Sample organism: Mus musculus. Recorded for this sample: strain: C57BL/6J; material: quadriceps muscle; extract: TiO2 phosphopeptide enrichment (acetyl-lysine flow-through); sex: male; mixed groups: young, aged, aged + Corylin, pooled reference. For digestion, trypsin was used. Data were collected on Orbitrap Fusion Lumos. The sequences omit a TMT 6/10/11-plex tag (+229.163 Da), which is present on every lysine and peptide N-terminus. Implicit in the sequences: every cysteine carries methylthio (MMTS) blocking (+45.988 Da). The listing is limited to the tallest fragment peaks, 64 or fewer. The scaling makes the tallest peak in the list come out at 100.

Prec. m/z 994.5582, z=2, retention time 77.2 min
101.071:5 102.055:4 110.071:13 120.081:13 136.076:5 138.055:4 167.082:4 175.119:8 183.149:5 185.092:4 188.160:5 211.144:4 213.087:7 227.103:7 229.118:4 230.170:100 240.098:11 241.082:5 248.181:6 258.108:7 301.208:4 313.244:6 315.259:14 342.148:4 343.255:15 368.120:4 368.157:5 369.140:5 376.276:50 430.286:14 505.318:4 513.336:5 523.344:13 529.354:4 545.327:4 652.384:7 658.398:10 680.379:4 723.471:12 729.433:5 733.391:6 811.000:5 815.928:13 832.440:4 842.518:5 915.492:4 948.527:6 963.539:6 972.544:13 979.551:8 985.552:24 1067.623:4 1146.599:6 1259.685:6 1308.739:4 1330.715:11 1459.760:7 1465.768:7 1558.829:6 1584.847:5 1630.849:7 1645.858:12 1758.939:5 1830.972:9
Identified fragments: 376.28 y1, 523.34 y2, 832.44 y5, 1146.60 y8, 1259.69 y9, 1330.72 y10, 1459.76 y11, 1558.83 y12, 1645.86 y13, 343.26 b1, 430.29 b2, 529.35 b3, 658.40 b4, 729.43 b5, 842.52 b6, 1465.77 b12, 315.26 a1, 985.55 parent-H2O²⁺, 102.06 imm. E, 120.08 imm. F, 230.17 cleaved tag
Hits:
  LSVEALNSLTGEFK + a sodium ion in place of a proton (+21.982 Da) (site open) [0.90]
Source protein: Creatine kinase M-type (Ckm, P07310)
Position in protein: 157-170
Taxon: Mus musculus